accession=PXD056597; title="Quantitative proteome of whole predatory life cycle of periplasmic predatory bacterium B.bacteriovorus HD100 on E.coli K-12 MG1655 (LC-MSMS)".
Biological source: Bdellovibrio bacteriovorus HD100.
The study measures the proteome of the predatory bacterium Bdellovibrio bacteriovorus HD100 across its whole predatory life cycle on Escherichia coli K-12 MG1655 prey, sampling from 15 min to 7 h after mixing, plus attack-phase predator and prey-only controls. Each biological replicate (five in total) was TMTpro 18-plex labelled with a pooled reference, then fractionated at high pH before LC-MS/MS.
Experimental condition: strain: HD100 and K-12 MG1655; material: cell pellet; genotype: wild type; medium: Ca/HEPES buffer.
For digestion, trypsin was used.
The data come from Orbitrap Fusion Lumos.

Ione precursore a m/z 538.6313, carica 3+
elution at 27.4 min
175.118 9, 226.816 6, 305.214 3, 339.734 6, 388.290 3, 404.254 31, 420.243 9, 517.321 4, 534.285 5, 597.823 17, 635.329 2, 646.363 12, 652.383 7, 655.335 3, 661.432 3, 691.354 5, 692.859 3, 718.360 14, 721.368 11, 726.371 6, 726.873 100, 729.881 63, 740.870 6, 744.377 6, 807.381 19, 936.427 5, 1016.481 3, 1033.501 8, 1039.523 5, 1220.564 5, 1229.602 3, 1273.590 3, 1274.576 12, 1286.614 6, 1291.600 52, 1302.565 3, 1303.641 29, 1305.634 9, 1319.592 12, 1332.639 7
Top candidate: [+304.2071]-DNTGDEAK[+304.2071]R
Confidence: 99%
Elemental formula: C54[13C]14H114N16[15N]4O24
Calculated monoisotopic mass: 1612.8666 Da
Precursor error: +3.4 ppm
Explained intensity: 21%
Backbone bonds with an ion: 6 of 8
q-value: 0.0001
Protein match: Ribonucleoside-diphosphate reductase (nrdA, Q6MLM3)
Location: 317-325
Protein's organism: Bdellovibrio bacteriovorus
Neutral mass: 1612.872 Da
Stretches of unproven order: G4-D5, A7-K8
Interpreted peaks: 175.118 -> y1, 339.734 -> y3++, 404.254 -> y4++, 597.823 -> y8++, 420.243 -> b1, 534.285 -> b2, 635.329 -> b3, 807.381 -> b5, 936.427 -> b6, 661.432 -> y3-NH3, 305.214 -> whole tag